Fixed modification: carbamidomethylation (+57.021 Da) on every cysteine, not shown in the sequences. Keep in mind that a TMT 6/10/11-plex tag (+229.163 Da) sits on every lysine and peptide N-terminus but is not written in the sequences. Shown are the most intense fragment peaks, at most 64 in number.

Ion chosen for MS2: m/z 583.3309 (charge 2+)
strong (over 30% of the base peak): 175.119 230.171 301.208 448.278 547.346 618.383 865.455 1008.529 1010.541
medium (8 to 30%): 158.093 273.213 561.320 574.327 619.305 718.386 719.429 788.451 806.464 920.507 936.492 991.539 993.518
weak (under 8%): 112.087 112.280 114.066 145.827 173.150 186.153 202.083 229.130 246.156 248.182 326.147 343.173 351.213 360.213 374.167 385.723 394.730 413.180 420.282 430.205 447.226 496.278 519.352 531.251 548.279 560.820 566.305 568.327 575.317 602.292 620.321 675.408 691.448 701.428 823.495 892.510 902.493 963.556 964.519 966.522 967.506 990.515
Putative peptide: AFVATSNAR 0.99
Modified residues: only the fixed ones; Molecular formula: C48[13C]4H85N14[15N]O15; Precursor mass error: +1.6 ppm; Intensity explained: 60%; Cleavages seen: 8 of 8; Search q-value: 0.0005; Protein match: BAR domain-containing protein (CHLRE_16g653450v5, A0A2K3CT21); Taxon: Chlamydomonas reinhardtii; Measured neutral mass: 1164.647 Da
Assigned peaks: {"y8": 865.455, "b4": 618.383, "tag ion": 230.171, "b3": 547.346, "b1": 301.208, "y1": 175.119, "b2": 448.278, "b5": 719.429, "y7": 718.386, "p-H2O++": 574.327, "a1": 273.213, "b7": 920.507, "b6": 806.464, "b8": 991.539, "y1-NH3": 158.093, "b6-H2O": 788.451, "y2-NH3": 229.130, "a2": 420.282, "y5": 548.279, "y3-NH3": 343.173, "a3": 519.352, "y2": 246.156, "b7-H2O": 902.493, "b5-H2O": 701.428, "imm(R-NH3)": 112.087, "a7": 892.510, "y4-NH3": 430.205, "y6-NH3": 602.292, "y5-NH3": 531.251, "SN internal": 202.083, "ATSN internal": 374.167}

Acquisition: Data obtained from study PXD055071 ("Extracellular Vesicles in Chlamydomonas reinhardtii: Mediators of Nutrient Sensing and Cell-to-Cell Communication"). This sample is of Chlamydomonas reinhardtii origin. The sample: material: extracellular vesicles from culture medium. The protein sample was treated with trypsin for digestion. Data were collected with HCD fragmentation on Orbitrap Fusion.